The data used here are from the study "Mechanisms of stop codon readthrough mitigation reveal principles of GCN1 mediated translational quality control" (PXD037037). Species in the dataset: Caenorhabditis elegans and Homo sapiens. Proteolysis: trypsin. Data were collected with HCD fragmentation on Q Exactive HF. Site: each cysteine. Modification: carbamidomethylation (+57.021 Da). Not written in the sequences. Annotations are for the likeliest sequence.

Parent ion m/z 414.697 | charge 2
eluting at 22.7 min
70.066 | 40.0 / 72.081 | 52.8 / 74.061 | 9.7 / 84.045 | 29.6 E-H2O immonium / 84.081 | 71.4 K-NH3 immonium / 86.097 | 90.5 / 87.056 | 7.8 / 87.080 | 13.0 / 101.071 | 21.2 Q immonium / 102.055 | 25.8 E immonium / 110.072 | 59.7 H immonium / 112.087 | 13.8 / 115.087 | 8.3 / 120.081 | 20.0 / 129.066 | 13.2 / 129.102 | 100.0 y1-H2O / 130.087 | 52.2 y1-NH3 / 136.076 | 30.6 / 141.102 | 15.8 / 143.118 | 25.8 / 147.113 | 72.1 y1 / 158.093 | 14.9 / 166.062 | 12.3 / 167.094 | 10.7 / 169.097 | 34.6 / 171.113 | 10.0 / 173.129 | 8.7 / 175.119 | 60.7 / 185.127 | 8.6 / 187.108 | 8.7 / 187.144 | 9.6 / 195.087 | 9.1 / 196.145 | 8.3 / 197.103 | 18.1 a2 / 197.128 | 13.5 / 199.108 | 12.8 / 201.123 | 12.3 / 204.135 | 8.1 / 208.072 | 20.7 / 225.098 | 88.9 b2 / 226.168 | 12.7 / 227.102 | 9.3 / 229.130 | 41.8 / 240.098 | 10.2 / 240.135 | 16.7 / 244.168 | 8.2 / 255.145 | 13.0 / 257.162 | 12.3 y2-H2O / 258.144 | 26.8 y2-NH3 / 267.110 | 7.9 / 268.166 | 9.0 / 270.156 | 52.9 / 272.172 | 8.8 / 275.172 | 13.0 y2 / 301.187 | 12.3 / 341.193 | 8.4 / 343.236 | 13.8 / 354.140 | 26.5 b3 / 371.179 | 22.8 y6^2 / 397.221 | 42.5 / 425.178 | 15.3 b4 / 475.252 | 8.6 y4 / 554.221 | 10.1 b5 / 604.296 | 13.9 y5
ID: SHEAEQK
Confidence: 99%
Modified residues: none | Bond coverage: 6 of 6 | Protein match: Large ribosomal subunit protein uL15 (rpl-27a, Q9BKU5)